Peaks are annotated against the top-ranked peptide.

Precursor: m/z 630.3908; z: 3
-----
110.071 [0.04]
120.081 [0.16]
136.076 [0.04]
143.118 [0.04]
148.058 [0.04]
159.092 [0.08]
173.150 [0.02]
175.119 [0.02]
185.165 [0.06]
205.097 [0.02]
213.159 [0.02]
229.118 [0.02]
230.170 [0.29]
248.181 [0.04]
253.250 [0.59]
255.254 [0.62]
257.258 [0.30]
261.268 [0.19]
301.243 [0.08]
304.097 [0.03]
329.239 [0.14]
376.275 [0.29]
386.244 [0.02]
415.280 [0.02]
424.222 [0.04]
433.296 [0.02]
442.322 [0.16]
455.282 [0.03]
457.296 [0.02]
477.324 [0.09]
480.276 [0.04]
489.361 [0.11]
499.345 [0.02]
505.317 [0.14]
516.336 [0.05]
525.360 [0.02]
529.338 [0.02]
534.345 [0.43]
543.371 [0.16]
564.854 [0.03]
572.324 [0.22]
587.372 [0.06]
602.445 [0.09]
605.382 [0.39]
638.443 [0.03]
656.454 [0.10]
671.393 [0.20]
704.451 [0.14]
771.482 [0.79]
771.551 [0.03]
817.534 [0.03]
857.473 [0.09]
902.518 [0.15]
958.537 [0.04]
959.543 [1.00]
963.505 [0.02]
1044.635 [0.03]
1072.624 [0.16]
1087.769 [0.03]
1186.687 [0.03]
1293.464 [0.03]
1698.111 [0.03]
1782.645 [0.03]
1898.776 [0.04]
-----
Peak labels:
  376.275 y1
  477.324 y2
  534.345 y3
  605.382 y4
  704.451 y5
  817.534 y6
  329.239 b1
  442.322 b2
  543.371 b3
  656.454 b4
  771.482 b5
  902.518 b6
  959.543 b7
  1072.624 b8
  516.336 y3-H2O
  587.372 y4-H2O
  457.296 y7-NH3^2
  525.360 b3-H2O
  638.443 b4-H2O
  301.243 a1
  1044.635 a8
  185.165 int LV-CO
  213.159 int LV
  229.118 int LD
  304.097 int DMG
  230.170 tag ion
Best hit: [TMT6plex]-VITLDMGLLVAGTK[TMT6plex]
Certainty: 0.99
PTMs: a TMT 6/10/11-plex tag on the N-terminus and a TMT 6/10/11-plex tag on K14
Share of listed intensity explained: 57%
Bonds covered: 13 of 13
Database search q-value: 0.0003
Observed mass: 1888.151 Da

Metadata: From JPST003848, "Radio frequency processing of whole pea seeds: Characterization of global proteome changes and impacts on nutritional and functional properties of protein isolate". Source species: Lathyrus oleraceus subsp. oleraceus. The protease used was trypsin. Acquisition instrument: Q Exactive.